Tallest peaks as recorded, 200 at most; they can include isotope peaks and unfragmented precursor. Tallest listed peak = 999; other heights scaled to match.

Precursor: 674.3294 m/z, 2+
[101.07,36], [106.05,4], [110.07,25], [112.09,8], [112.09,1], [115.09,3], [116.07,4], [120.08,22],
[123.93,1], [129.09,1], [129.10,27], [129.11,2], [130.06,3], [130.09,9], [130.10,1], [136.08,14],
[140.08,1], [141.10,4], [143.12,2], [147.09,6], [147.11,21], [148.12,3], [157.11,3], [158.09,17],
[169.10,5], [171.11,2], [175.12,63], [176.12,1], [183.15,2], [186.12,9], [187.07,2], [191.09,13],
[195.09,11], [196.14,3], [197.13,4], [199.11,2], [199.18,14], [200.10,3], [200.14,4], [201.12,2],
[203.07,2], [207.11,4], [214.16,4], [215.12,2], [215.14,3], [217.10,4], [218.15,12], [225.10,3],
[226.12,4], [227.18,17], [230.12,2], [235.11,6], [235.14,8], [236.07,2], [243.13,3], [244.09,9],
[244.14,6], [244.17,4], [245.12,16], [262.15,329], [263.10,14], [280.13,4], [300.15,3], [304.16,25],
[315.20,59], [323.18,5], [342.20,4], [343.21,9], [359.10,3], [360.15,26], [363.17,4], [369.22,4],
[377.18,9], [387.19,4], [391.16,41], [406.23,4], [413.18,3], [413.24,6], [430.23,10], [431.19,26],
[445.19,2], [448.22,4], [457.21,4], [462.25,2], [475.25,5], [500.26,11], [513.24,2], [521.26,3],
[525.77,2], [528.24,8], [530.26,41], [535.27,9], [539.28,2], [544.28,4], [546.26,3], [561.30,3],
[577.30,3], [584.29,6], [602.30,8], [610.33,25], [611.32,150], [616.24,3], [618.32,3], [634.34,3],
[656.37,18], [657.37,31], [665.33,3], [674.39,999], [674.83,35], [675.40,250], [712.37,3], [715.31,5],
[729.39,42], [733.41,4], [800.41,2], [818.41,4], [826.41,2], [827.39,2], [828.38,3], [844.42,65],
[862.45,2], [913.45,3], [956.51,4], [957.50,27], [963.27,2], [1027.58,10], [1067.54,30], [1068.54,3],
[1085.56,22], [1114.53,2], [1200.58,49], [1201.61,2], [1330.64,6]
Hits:
* FDQIDKAPEER - 0.99
Mods: none | Mass error: -1.8 ppm | Intensity explained: 18% | Cleavages seen: 8 of 10 | Neutral mass: 1346.644 Da
Interpreted peaks:
- 175.12: y1
- 304.16: y2
- 530.26: y4
- 729.39: y6
- 844.42: y7
- 957.50: y8
- 1085.56: y9
- 1200.58: y10
- 263.10: b2
- 391.16: b3
- 818.41: b7
- 157.11: y1-18
- 158.09: y1-17
- 513.24: y4-17
- 712.37: y6-17
- 826.41: y7-18
- 827.39: y7-17
- 1067.54: y9-18
- 235.11: a2
- 363.17: a3
- 665.33: precursor-18^2+
- 101.07: Imm-Q
- 112.09: Imm-R-17
- 120.08: Imm-F
- 129.11: Imm-R
- 176.12: y1 isotope
- 1068.54: y9-18 isotope

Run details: The origin of the sample is Streptomyces rimosus subsp. rimosus. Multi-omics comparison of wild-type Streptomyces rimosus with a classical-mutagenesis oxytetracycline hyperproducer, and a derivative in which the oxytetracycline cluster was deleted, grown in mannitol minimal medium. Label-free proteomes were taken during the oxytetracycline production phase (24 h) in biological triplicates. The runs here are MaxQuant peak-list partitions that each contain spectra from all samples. Sample details: material: cells. Cleavage enzyme: trypsin. Instrument for these spectra: Q Exactive HF. Peaks come from MaxQuant's processed lists, in which most multiply charged fragments are given as 1+.